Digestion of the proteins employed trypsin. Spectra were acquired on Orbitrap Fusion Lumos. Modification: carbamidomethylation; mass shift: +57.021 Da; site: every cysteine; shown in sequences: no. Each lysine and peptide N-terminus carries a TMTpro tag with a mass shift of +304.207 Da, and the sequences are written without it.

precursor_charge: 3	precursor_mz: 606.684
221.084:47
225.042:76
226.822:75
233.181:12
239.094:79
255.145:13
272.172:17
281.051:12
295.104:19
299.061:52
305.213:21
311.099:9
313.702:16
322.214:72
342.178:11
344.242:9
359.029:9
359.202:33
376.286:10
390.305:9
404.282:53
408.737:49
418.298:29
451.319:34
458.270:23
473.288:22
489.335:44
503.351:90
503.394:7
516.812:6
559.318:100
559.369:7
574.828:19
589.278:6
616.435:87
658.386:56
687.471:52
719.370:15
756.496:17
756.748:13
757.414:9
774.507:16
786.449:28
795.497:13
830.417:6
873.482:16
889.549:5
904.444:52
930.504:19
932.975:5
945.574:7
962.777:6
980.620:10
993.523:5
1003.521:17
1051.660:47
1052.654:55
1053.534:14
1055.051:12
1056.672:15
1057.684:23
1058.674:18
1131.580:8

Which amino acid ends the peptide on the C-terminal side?
Arginine [R].

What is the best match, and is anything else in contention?
VVLASNGSQVTVSPR 99%

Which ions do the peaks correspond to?
272.172 → y(2) +PR
359.202 → y(3) +S
458.270 → y(4) +V
559.318 → y(5) +T
658.386 → y(6) +V
786.449 → y(7) +Q
873.482 → y(8) +S
930.504 → y(9) +G
1131.580 → y(11) +SN
404.282 → b(1) +V
503.351 → b(2) +V
616.435 → b(3) +L
687.471 → b(4) +A
774.507 → b(5) +S
945.574 → b(7) +NG
255.145 → y(2)-NH3
342.178 → y(3)-NH3
756.496 → b(5)-H2O
376.286 → a(1)
305.213 → whole tag

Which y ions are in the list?
y2, y3, y4, y5, y6, y7, y8, y9 and y11.

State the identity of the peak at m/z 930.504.
m/z 930.504, ion y(9), the last 9 residues (GSQVTVSPR), charge 1+.